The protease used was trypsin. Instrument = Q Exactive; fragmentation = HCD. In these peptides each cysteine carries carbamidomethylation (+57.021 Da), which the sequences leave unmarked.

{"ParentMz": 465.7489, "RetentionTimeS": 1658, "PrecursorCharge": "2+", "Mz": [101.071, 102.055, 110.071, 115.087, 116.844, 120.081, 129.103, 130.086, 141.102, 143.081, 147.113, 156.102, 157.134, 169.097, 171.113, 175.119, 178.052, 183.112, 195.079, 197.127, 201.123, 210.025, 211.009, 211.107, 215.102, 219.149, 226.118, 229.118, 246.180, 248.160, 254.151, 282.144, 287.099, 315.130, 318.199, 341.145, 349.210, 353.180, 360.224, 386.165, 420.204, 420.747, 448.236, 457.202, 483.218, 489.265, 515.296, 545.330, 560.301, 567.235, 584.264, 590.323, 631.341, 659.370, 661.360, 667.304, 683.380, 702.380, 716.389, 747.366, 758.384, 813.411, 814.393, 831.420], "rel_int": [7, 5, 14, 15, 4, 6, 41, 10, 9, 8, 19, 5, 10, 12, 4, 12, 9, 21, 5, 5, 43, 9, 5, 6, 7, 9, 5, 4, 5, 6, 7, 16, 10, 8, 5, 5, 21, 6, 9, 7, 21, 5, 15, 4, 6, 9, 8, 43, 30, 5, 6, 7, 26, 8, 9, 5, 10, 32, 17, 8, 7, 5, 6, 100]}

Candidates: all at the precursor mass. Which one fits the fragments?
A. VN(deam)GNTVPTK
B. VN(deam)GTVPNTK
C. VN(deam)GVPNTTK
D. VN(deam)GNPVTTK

D, i.e. VN(deam)GNPVTTK.

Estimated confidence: very strong
Peak labels: 129.103 [y1-18] | 130.086 [y1-17] | 147.113 [y1] | 215.102 [b2] | 248.160 [y2] | 287.099 [int N(deam)GN] | 349.210 [y3] | 386.165 [b4] | 483.218 [b5] | 545.330 [y5] | 659.370 [y6] | 716.389 [y7] | 813.411 [y8-18] | 814.393 [y8-17] | 831.420 [y8]